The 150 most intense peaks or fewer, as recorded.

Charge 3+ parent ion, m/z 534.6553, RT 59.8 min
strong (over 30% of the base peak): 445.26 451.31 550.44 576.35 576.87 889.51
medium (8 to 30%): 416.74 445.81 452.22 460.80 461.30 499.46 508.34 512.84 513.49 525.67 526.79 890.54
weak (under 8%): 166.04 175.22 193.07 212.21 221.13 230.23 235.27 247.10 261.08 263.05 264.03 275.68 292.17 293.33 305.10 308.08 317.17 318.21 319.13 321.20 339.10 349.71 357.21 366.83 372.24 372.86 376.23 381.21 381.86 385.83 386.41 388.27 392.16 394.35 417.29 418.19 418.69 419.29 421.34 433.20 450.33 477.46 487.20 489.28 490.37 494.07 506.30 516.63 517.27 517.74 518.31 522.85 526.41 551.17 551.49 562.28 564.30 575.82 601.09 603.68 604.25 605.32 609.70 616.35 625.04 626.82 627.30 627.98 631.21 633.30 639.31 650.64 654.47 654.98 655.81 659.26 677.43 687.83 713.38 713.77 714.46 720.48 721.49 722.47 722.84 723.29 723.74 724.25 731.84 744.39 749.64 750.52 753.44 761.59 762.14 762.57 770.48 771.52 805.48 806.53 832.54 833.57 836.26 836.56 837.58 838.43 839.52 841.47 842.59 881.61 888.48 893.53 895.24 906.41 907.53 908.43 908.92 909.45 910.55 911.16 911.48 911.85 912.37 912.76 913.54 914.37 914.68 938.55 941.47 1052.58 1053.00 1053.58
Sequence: (+304.21)-ALGSQAGYVK(+304.21)
Conf.: firm, 99%
Modified residues: a TMTpro tag on the N-terminus and a TMTpro tag on K10
Calculated mass: 1600.9434 Da
Mass error: +0.4 ppm
Share of listed intensity explained: 56%
Cleavages seen: 7 of 9
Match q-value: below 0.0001
Protein: Myo-inositol 2-dehydrogenase (KY5_3005, A0A291Q973)
Species: Streptomyces formicae
Labelled peaks: 576.35: b9^2+; 451.31: y1; 550.44: y2; 445.26: b7^2+; 889.51: b7; 416.74: b6^2+; 526.79: b8^2+; 452.22: y1 isotope; 890.54: b7 isotope; 461.30: a2; 713.38: y3; 770.48: y4; 357.21: y3^2+; 489.28: b2; 381.21: b5^2+; 421.34: y5^2+; 832.54: b6; 761.59: b5; 1052.58: b8; 376.23: b1; 771.52: y4 isotope; 833.57: b6 isotope

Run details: Biological source: Streptomyces formicae. Experimental condition: material: whole-cell biomass; medium: SFM agar; time: 5 days growth. Peptides were generated by digestion with trypsin. Peptides were fragmented with CID and the spectra were recorded on Orbitrap Eclipse. Fragment tolerance: 0.5 m/z.